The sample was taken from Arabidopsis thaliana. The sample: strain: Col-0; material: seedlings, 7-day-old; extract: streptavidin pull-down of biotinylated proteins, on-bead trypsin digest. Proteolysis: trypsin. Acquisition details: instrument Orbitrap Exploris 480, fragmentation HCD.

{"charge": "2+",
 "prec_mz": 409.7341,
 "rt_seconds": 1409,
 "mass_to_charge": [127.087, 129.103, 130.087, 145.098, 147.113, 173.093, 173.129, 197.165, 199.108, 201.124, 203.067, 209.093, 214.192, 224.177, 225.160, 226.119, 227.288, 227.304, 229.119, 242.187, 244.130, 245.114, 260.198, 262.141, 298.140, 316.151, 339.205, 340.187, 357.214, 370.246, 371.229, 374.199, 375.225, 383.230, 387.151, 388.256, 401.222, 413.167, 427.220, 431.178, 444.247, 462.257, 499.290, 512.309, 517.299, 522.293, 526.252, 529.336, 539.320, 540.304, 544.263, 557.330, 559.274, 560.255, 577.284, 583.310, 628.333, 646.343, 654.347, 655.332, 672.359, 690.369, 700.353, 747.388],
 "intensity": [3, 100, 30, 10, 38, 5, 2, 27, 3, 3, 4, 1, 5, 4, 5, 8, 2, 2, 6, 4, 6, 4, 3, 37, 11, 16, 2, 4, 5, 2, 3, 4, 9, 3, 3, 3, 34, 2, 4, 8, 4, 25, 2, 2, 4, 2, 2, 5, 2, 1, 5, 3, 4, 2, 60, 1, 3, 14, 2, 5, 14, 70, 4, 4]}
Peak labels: 147.113 [y1+], 262.141 [y2+], 375.225 [y3+], 462.257 [y4+], 577.284 [y5+], 690.369 [y6+], 242.187 [b2+], 357.214 [b3+], 444.247 [b4+], 557.330 [b5+], 672.359 [b6+], 129.103 [y1-H2O+], 130.087 [y1-NH3+], 244.130 [y2-H2O+], 245.114 [y2-NH3+], 559.274 [y5-H2O+], 560.255 [y5-NH3+], 224.177 [b2-H2O+], 225.160 [b2-NH3+], 339.205 [b3-H2O+], 340.187 [b3-NH3+], 427.220 [b4-NH3+], 539.320 [b5-H2O+], 540.304 [b5-NH3+], 654.347 [b6-H2O+], 655.332 [b6-NH3+], 214.192 [a2+], 529.336 [a5+], 401.222 [parent-NH3++], 173.129 [int. SL-CO], 201.124 [int. SL], 203.067 [int. DS], 229.119 [int. ID], 298.140 [int. IDS-H2O], 316.151 [int. IDS], 431.178 [int. DSLD]
What it could be:
1) KIDSLDK [99%]
Error: -1.1 ppm
Explained intensity: 81%
Backbone bonds with an ion: 6 of 6
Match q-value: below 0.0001
Measured neutral mass: 817.454 Da